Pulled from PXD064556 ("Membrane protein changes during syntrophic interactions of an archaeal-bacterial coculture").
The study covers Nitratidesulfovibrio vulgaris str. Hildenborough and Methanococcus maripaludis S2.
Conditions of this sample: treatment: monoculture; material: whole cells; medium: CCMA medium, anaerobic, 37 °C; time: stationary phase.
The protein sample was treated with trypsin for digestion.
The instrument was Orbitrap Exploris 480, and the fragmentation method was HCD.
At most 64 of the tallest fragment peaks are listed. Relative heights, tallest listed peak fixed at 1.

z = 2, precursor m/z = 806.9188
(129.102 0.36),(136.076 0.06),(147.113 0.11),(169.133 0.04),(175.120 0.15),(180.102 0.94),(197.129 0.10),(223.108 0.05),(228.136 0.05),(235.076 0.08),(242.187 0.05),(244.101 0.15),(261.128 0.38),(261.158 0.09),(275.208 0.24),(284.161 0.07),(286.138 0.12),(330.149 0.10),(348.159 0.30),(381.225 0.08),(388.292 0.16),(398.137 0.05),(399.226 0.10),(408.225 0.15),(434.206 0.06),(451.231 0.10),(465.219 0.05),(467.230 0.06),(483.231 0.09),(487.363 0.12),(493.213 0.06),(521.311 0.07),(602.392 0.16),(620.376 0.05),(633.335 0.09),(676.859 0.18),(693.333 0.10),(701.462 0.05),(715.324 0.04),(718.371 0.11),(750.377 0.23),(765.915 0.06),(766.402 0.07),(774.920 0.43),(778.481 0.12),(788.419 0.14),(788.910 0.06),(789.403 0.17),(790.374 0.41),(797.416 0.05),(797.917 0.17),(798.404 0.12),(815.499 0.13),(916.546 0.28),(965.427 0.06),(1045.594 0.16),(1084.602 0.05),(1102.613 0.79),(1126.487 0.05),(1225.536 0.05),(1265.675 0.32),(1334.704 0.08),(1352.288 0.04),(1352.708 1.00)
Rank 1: LM(ox)SYGETNVDVIKK, possible, 50% / LM(ox)SYGETNVDVLKK, possible, 50%
Neutral mass: 1611.823 Da
Assignments for the leading candidate: 147.113 y1, 275.208 y2, 388.292 y3, 487.363 y4, 602.392 y5, 701.462 y6, 815.499 y7, 916.546 y8, 1045.594 y9, 1102.613 y10, 1265.675 y11, 633.335 y11++, 1352.708 y12, 676.859 y12++, 750.377 y13++, 261.128 b2, 348.159 b3, 1126.487 b10, 1225.536 b11, 129.102 y1-H2O, 1084.602 y10-H2O, 1334.704 y12-H2O, 718.371 y13-CH4SO++, 197.129 b2-CH4SO, 284.161 b3-CH4SO, 330.149 b3-H2O, 493.213 b4-H2O, 774.920 precursor-CH4SO++, 797.917 precursor-H2O++, 798.404 precursor-NH3++, 235.076 int. M(ox)S, 242.187 int. IK, 398.137 int. M(ox)SY, 136.076 Y immonium